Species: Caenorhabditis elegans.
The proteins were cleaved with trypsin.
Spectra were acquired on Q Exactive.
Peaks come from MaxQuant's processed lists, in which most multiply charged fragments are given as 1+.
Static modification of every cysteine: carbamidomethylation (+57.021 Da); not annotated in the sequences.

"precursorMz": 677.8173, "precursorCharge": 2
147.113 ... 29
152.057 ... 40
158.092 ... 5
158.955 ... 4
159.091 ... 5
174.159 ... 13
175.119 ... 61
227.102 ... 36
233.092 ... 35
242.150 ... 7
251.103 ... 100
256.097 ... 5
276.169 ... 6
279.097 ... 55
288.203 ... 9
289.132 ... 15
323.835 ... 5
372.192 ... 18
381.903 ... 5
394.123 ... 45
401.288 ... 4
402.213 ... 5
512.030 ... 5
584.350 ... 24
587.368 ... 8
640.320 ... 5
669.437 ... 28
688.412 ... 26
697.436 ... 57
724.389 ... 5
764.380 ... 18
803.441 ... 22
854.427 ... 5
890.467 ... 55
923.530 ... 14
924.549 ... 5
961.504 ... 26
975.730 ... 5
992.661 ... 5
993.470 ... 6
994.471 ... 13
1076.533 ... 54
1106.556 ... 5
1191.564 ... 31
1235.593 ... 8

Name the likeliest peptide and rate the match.
YDDASDTWILR (99%)

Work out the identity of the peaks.
a2 = 251.103, y1 = 175.119, y7 = 890.467, b2 = 279.097, y9 = 1076.533, b3 = 394.123, y10 = 1191.564, y8 = 961.504, y5 = 688.412, y6 = 803.441, y2 = 288.203, y4 = 587.368, Imm-W = 159.091, y1-17 = 158.092, y3 = 401.288